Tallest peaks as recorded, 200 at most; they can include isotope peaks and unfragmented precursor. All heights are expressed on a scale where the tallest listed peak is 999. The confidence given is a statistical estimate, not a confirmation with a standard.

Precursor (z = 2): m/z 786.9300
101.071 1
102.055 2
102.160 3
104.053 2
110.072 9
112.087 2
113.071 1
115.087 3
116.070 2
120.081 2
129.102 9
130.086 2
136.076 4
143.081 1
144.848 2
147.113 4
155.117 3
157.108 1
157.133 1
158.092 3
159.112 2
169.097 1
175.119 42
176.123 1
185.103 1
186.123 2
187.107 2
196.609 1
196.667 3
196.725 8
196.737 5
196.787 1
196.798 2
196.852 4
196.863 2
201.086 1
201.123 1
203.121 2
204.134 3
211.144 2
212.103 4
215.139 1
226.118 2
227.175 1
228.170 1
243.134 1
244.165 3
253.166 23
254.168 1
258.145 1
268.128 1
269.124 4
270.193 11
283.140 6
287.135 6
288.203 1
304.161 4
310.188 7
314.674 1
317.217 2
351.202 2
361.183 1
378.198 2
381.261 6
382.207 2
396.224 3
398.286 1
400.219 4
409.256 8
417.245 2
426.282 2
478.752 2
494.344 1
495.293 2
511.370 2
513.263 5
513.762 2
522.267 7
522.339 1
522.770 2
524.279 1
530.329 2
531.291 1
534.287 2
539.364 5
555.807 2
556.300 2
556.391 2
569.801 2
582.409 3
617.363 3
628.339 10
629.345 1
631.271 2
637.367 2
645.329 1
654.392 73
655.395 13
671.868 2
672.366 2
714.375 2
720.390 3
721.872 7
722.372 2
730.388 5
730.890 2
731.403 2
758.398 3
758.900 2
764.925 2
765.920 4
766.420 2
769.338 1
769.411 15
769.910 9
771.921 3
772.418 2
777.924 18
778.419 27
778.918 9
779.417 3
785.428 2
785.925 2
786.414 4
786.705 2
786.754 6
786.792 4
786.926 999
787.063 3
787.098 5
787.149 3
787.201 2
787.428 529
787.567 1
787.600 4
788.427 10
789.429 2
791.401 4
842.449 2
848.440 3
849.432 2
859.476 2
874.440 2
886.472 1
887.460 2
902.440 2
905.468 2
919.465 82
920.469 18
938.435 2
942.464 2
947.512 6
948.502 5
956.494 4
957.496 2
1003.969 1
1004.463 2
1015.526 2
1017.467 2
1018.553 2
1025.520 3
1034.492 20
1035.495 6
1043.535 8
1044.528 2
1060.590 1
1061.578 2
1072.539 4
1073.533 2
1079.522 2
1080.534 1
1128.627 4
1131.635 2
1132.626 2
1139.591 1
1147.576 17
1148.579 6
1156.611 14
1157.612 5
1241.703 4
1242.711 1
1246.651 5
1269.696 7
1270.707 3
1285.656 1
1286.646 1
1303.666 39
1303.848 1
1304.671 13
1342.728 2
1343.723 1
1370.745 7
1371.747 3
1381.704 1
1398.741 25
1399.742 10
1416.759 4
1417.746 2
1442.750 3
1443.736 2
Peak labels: y1 175.119, y2 304.161, y3 417.245, y4 530.329, y5 617.363, y6 731.403, y8 919.465, y9 1034.492, y10 1147.576, y11 1246.651, y12 1303.666, y13^2 730.388, b2 270.193, b4 426.282, b5 539.364, b6 654.392, b8 842.449, b9 956.494, b9^2 478.752, b10 1043.535, b10^2 522.267, b11 1156.611, b12 1269.696, b13 1398.741, y1-18 157.108, y1-17 158.092, y2-17 287.135, y3-17 400.219, y6-17 714.375, y8-17 902.440, y9-17 1017.467, y12-18 1285.656, y13-17 1442.750, y13-17^2 721.872, b2-17 253.166, b3-17 310.188, b4-17 409.256, b5-17 522.339, b6-17 637.367, b10-18 1025.520, b10-18^2 513.263, b11-17 1139.591, b11-18^2 569.801, b13-17 1381.704, a4 398.286, a5 511.370, a12 1241.703, a13 1370.745, prec-18^2 777.924, prec-17^2 778.419, prec^2 786.926, internal SL 201.123, internal IE-28 215.139, internal LI 227.175, internal IE 243.134, imm. E 102.055, imm. M 104.053, imm. R-17 112.087, y1 isotope 176.123, b2-17 isotope 254.168, b10-18^2 isotope 513.762, b10^2 isotope 522.770, b6 isotope 655.395, y13-17^2 isotope 722.372, y13^2 isotope 730.890, prec-17^2 isotope 778.918, prec-17^2 2nd isotope 779.417, y8 isotope 920.469, b9 isotope 957.496, y9 isotope 1035.495, y10 isotope 1148.579, b11 isotope 1157.612, a12 isotope 1242.711, b12 isotope 1270.707, y12 isotope 1304.671, a13 isotope 1371.747, b13 isotope 1399.742
Peptide call: IRGVIDMGNSLIER, 99%
Chemical formula: C66H117N21O21S | Monoisotopic mass: 1571.8454 Da | Precursor error: +0.1 ppm | Intensity explained: 66% | Bonds covered: 12 of 13 | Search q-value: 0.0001 | Taxon: Homo sapiens

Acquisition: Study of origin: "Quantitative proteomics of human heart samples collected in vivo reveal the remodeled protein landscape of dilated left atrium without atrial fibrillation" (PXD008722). The origin of the sample is Homo sapiens. Sample details: material: right atrium biopsy; clinical group: mitral valve regurgitation; fraction: 5. The proteins underwent trypsin digestion. Note that the data were acquired on Q Exactive with HCD fragmentation.